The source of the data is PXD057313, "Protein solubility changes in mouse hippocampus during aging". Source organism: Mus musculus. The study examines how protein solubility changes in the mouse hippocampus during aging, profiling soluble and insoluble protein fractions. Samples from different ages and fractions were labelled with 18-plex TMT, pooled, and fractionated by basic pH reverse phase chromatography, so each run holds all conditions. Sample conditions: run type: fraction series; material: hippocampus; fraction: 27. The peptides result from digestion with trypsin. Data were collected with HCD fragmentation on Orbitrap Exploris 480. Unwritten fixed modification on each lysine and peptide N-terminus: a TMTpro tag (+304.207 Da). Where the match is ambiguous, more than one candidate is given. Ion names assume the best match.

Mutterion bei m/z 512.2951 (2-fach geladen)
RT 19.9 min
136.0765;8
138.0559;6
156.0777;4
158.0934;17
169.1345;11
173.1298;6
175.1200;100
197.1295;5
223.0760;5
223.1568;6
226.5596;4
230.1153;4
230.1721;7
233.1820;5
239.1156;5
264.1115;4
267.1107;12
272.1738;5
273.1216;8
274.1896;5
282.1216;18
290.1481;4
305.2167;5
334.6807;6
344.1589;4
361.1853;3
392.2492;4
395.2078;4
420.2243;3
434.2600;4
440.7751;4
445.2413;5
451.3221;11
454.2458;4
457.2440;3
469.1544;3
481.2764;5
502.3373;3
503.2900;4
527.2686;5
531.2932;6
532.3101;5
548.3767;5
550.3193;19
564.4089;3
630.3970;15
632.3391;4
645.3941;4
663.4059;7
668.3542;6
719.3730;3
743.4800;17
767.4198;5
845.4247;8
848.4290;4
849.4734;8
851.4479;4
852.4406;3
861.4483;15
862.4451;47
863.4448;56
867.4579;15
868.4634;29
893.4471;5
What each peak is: 175.12 (y1 +R); 290.15 (y2 +D); 361.19 (y3 +A); 632.34 (y6 +ASL); 392.25 (b1 +S); 550.32 (b3 +AS); 663.41 (b4 +L); 849.47 (b6 +AD); 158.09 (y1-NH3); 273.12 (y2-NH3); 344.16 (y3-NH3); 457.24 (y4-NH3); 532.31 (b3-H2O); 645.39 (b4-H2O); 503.29 (parent-H2O 2+); 305.22 (intact tag)
What it could be:
#1 SASLADR: likely, 75%
#2 SASIADR: long shot, 20%
The I/L forms fit the peaks equally well.
Precursor neutral mass: 1022.576 Da